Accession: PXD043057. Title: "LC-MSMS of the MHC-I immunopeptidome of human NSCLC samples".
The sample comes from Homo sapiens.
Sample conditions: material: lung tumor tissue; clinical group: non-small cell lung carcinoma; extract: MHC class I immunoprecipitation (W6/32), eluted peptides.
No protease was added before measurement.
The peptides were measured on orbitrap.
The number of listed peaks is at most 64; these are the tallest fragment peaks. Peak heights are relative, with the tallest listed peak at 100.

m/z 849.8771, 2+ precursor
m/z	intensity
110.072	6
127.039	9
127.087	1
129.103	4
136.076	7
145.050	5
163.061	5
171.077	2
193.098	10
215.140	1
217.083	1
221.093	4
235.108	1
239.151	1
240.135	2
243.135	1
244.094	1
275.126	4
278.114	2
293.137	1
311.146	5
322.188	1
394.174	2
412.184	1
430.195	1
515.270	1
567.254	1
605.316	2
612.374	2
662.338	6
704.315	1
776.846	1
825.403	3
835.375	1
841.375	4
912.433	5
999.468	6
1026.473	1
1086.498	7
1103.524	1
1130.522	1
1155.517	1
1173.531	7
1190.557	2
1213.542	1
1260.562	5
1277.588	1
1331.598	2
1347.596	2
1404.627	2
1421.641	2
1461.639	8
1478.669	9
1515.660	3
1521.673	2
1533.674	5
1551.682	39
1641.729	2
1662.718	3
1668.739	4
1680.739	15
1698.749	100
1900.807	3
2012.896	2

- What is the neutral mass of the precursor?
  1697.740 Da; that is (m/z − 1.00728) times 2.

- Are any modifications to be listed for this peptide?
  Nope.

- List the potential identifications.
  GYGGSSSSSSYGSGRRF - confident

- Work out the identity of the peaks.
  Imm-Y	136.076
a(2)	193.098
b(2)	221.093
b(3)	278.114
y(2)	322.188
y(5)-NH3	605.316
y(6)-NH3	662.338
y(7)-NH3	825.403
y(8)-NH3	912.433
y(9)-NH3	999.468
y(10)-NH3	1086.498
y(10)	1103.524
y(11)-NH3	1173.531
y(11)	1190.557
y(12)-NH3	1260.562
y(12)	1277.588
y(13)-NH3	1347.596
y(14)-NH3	1404.627
y(14)	1421.641
y(15)-NH3	1461.639
y(15)	1478.669
b(16)-H2O	1515.660
b(16)	1533.674
y(16)	1641.729
parent	1698.749

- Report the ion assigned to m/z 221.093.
  Assignment for m/z 221.093: b(2), i.e. the first 2 residues (GY), charge 1+.